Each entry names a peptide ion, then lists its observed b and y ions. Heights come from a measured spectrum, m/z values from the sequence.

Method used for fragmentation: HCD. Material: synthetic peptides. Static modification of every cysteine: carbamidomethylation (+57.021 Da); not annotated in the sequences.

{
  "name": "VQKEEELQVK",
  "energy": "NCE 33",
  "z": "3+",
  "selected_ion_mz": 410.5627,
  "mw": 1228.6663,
  "moz": [147.113,228.134,244.166,246.181,356.229,372.182,374.240,485.272,487.324,501.777,565.806,616.366,743.357,745.409,856.441,874.452,984.500,1002.547],
  "y": [100,18,9,58,20,6,21,6,46,31,5,32,8,40,24,64,4,4],
  "label": ["y_1","b_2","y_4++","y_2","b_3","b_6++","y_3","b_4","y_4","y_8++","y_9++","y_5","b_6","y_6","b_7","y_7","b_8","y_8"]
}

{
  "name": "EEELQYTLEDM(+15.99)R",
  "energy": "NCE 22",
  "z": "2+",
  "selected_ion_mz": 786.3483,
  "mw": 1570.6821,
  "moz": [175.119,259.092,322.154,388.135,437.181,501.219,566.224,592.784,629.278,657.306,679.308,780.356,792.341,893.389,943.419,1006.473,1071.478,1135.515,1184.562,1313.604],
  "y": [6,9,13,26,17,13,30,6,16,7,26,66,18,8,100,4,52,5,15,10],
  "label": ["y_1","b_2","y_2","b_3","y_3","b_4","y_4","y_9++","b_5","y_10++","y_5","y_6","b_6","b_7","y_7","b_8","y_8","b_9","y_9","y_10"]
}

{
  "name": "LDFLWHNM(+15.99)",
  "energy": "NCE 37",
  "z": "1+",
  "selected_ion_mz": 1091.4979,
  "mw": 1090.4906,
  "moz": [166.053,229.118,280.096,376.187,417.155,489.271,603.234,675.350,812.409],
  "y": [3,38,25,100,42,12,4,12,8],
  "label": ["y_1","b_2","y_2","b_3","y_3","b_4","y_4","b_5","b_6"]
}

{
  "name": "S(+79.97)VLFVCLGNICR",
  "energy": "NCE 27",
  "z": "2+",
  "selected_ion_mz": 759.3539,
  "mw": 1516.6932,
  "moz": [175.119,267.074,335.150,380.158,446.710,448.234,496.244,527.227,562.277,569.778,619.298,626.320,732.382,892.413,991.481,1138.550,1251.634],
  "y": [5,22,12,52,4,6,5,15,9,9,46,15,24,100,78,73,7],
  "label": ["y_1","b_2","y_2","b_3","y_7++","y_3","y_8++","b_4","y_4","y_9++","y_5","y_10++","y_6","y_7","y_8","y_9","y_10"]
}

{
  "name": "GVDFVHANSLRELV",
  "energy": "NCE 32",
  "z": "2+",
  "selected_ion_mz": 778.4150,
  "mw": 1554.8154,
  "moz": [157.097,231.170,272.124,419.193,516.314,518.261,519.788,569.322,598.812,629.398,642.857,655.320,663.333,700.370,716.430,719.875,726.357,749.904,830.473,840.400,901.510,927.432,1038.569,1040.516,1137.637,1284.706,1399.733],
  "y": [8,2,48,30,6,8,62,8,6,4,8,18,22,14,12,17,11,1,37,2,72,2,100,1,18,3,5],
  "label": ["b_2","y_2","b_3","b_4","y_4","b_5","y_9++","y_10++","b_11++","y_5","y_11++","b_6","b_12++","y_12++","y_6","b_13++","b_7","y_13++","y_7","b_8","y_8","b_9","y_9","b_10","y_10","y_11","y_12"]
}

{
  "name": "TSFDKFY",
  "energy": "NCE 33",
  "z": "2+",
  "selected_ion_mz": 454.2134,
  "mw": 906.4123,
  "moz": [182.081,189.087,329.150,360.174,451.182,457.245,572.271,579.277,719.340,726.346,806.372],
  "y": [77,100,42,11,8,57,62,5,41,11,21],
  "label": ["y_1","b_2","y_2","y_5++","b_4","y_3","y_4","b_5","y_5","b_6","y_6"]
}

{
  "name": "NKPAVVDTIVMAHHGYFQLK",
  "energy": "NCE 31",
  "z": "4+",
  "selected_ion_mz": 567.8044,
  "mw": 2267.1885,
  "moz": [147.113,243.145,260.197,268.166,340.198,362.703,388.255,411.235,413.227,444.229,446.737,510.303,515.267,535.324,550.785,609.372,616.306,620.342,665.840,670.340,676.024,698.387,722.382,724.399,755.409,757.401,772.906,825.446,830.419,879.953,892.468,938.531,1029.526,1100.564,1231.604,1330.672],
  "y": [18,11,12,19,2,3,2,18,13,2,6,62,19,5,23,13,40,2,100,5,5,2,28,19,26,2,20,21,32,5,30,2,10,9,5,2],
  "label": ["y_1","b_2","y_2","y_4++","b_3","b_7++","y_3","b_4","b_8++","y_11+++","y_7++","b_5","y_8++","y_4","y_9++","b_6","y_10++","b_12++","y_11++","b_18+++","y_18+++","y_5","y_12++","b_7","y_6","b_14++","y_13++","b_8","y_14++","y_15++","y_7","b_9","y_8","y_9","y_10","y_11"]
}

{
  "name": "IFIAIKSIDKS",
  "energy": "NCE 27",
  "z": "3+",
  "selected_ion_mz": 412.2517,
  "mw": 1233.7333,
  "moz": [106.050,234.145,261.160,339.195,349.172,374.244,395.737,431.256,445.281,462.256,487.798,549.288,561.332,677.383,790.467,861.504,974.588],
  "y": [4,15,64,8,9,5,12,53,8,5,100,33,89,35,30,73,3],
  "label": ["y_1","y_2","b_2","y_6++","y_3","b_3","y_7++","y_8++","b_4","y_4","y_9++","y_5","y_10++","y_6","y_7","y_8","y_9"]
}

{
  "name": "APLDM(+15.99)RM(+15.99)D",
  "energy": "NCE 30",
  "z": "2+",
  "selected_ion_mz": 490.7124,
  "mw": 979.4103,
  "moz": [169.097,282.181,397.208,406.667,424.194,437.181,455.194,584.217,699.244,812.328,909.380],
  "y": [20,3,4,3,3,2,100,11,25,25,4],
  "label": ["b_2","b_3","b_4","y_6++","b_7++","y_3","y_7++","y_4","y_5","y_6","y_7"]
}

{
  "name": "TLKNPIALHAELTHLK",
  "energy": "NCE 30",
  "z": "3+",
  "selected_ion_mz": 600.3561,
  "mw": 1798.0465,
  "moz": [147.113,215.139,260.197,343.234,397.256,457.277,474.767,494.801,498.303,530.319,531.309,566.827,611.388,623.369,671.896,728.917,740.430,770.436,792.965,811.467,826.978,948.526,1061.610,1132.647],
  "y": [26,26,24,11,10,27,22,4,10,5,5,10,5,6,100,98,22,12,73,45,5,20,15,16],
  "label": ["y_1","b_2","y_2","b_3","y_3","b_4","y_8++","b_9++","y_4","b_10++","y_9++","y_10++","y_5","y_11++","y_12++","y_13++","y_6","b_14++","y_14++","y_7","b_15++","y_8","y_9","y_10"]
}

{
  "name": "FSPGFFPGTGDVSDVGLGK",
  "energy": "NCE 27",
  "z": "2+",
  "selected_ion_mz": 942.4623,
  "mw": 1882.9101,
  "moz": [147.113,204.134,235.108,317.218,374.240,389.182,473.308,536.250,588.335,601.307,674.841,683.319,774.436,825.412,868.928,889.463,946.484,1047.532,1104.553,1201.606,1348.674,1495.743,1552.764,1649.817],
  "y": [1,6,2,2,9,5,9,12,2,11,12,16,10,94,4,2,6,3,8,100,19,2,2,2],
  "label": ["y_1","y_2","b_2","y_3","y_4","b_4","y_5","b_5","y_6","y_13++","y_14++","b_6","y_8","y_17++","y_18++","y_9","y_10","y_11","y_12","y_13","y_14","y_15","y_16","y_17"]
}

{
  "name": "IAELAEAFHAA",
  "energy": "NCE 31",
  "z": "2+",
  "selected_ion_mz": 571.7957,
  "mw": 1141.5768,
  "moz": [185.128,298.151,314.171,358.672,415.214,445.219,515.254,516.257,645.299,716.336,829.420,958.463,1029.500],
  "y": [100,47,91,6,3,22,2,31,33,75,40,42,38],
  "label": ["b_2","y_3","b_3","y_7++","y_8++","y_4","y_10++","y_5","y_6","y_7","y_8","y_9","y_10"]
}

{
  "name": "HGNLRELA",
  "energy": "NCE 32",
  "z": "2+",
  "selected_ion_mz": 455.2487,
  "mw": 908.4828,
  "moz": [195.088,203.139,289.662,309.131,354.183,410.725,422.215,488.283,601.367,707.358,715.410,772.431],
  "y": [16,2,4,3,9,9,2,3,6,2,20,100],
  "label": ["b_2","y_2","b_5++","b_3","b_6++","b_7++","b_4","y_4","y_5","b_6","y_6","y_7"]
}

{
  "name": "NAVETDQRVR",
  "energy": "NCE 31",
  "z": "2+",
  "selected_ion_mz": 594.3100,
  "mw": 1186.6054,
  "moz": [175.119,186.087,274.187,285.156,337.191,387.714,414.198,452.236,501.770,537.289,558.347,630.273,673.374,774.422,903.464,914.433,1002.533,1013.501],
  "y": [76,75,10,70,4,57,23,10,66,30,100,24,10,23,49,23,7,37],
  "label": ["y_1","b_2","y_2","b_3","y_5++","y_6++","b_4","y_7++","y_8++","y_9++","y_4","b_6","y_5","y_6","y_7","b_8","y_8","b_9"]
}